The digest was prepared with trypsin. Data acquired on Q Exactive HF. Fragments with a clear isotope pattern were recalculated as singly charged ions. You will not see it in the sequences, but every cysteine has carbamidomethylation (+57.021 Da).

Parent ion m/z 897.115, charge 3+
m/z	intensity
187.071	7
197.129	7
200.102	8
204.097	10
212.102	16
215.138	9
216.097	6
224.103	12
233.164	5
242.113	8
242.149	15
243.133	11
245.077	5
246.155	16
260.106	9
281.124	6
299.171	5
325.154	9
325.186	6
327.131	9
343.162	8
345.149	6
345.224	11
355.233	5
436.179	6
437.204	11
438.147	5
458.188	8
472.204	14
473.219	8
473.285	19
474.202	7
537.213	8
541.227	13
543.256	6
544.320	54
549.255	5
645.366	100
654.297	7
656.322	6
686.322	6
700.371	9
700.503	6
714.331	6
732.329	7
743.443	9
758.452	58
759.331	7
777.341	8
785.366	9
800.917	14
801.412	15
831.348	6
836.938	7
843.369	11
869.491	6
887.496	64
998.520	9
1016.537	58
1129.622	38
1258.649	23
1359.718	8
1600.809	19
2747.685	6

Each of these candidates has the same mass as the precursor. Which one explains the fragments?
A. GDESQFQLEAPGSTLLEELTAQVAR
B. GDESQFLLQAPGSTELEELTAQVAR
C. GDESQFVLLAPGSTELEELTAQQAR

GDESQFLLQAPGSTELEELTAQVAR, candidate B. The counts of b and y ions that match are 9 for A, 14 for B and 1 for C.

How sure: confident
Peak annotations: [(197.129, "int LT-H2O"), (200.102, "int QA"), (215.138, "int LT"), (216.097, "int SQ"), (224.103, "int PGS-H2O"), (242.113, "int PGS"), (242.149, "int LQ"), (243.133, "int EL"), (245.077, "int DE"), (246.155, "y2"), (299.171, "int AQV"), (343.162, "int PGST"), (345.224, "y3"), (355.233, "int LLQ"), (472.204, "int PGSTE"), (473.285, "y4"), (544.320, "y5"), (645.366, "y6"), (758.452, "y7"), (759.331, "b7-H2O"), (777.341, "b7"), (800.917, "y15++"), (801.412, "y15++ M+1"), (869.491, "y8-H2O"), (887.496, "y8"), (998.520, "y9-H2O"), (1016.537, "y9"), (1129.622, "y10"), (1258.649, "y11"), (1359.718, "y12"), (1600.809, "y15")]